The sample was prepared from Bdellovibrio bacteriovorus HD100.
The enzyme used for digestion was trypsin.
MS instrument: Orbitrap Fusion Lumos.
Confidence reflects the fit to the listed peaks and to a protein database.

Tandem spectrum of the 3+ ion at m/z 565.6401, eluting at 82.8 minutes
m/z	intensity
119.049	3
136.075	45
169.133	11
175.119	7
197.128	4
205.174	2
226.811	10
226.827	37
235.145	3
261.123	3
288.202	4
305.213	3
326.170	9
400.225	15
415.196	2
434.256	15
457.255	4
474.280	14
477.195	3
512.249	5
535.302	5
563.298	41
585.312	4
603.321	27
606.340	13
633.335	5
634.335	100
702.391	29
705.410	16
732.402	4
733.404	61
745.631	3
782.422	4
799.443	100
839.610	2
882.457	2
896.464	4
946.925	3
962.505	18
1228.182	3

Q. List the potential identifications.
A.
- [+304.2071]-EEAVYPVEWLR | 99%

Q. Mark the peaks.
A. 136.08 imm Y; 169.13 internal PV-CO; 175.12 y1; 197.13 internal PV; 261.12 internal YP; 288.20 y2; 305.21 tag ion; 326.17 internal PVE; 400.23 y6 2+; 415.20 internal VEW; 434.26 b1; 457.26 y3-NH3; 474.28 y3; 512.25 internal PVEW; 535.30 a2; 563.30 b2; 585.31 y4-H2O; 603.32 y4; 606.34 a3; 634.34 b3; 702.39 y5; 705.41 a4; 733.40 b4; 782.42 y6-NH3; 799.44 y6; 896.46 b5; 962.51 y7

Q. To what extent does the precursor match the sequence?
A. Expected m/z 565.6406; deviation -0.9 ppm.

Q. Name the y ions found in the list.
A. y1, y2, y3, y4, y5, y6 and y7.

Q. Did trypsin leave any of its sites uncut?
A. None present.